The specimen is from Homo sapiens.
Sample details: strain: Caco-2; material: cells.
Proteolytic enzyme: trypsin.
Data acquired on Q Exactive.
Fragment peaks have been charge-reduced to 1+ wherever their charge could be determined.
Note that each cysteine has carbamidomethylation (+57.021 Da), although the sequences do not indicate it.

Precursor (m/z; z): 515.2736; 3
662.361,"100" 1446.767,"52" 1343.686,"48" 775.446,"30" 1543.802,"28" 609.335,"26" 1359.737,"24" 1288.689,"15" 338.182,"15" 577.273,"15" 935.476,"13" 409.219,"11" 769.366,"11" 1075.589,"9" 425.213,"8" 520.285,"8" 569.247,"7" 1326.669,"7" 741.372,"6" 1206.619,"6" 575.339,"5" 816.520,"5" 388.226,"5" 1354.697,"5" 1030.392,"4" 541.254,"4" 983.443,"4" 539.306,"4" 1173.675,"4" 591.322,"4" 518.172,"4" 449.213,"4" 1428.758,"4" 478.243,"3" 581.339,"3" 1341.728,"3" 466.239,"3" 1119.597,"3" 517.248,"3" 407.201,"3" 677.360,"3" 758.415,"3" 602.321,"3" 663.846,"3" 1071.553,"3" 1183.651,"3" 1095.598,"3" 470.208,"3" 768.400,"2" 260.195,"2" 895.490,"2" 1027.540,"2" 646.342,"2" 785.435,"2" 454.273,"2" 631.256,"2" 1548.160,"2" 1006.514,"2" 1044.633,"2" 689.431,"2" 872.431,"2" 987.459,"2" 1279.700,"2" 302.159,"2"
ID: TVHSLACLLT[-18.0106]QYR
Confidence in the match: probable
Formula: C68H110N20O19S
Precursor mass error: +0.8 ppm
Explained intensity: 61%
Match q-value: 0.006
Source protein: Multifunctional protein CAD (CAD, P27708)
Location: 2086-2098
Neutral mass: 1542.799 Da
Order taken from the database: T1-V2, L9-T10, Y12-R13
Explained peaks: [(338.182, "b3"), (388.226, "y6(2+)"), (407.201, "b4-H2O"), (409.219, "int. HSLA"), (425.213, "b4"), (449.213, "y3-NH3"), (466.239, "y3"), (520.285, "b5-H2O"), (581.339, "a6"), (591.322, "b6-H2O"), (609.335, "b6"), (662.361, "y5"), (741.372, "a7"), (758.415, "y6-NH3"), (769.366, "b7"), (775.446, "y6"), (935.476, "y7"), (1006.514, "y8"), (1119.597, "y9"), (1206.619, "b11"), (1326.669, "y11-NH3"), (1343.686, "y11"), (1543.802, "precursor")]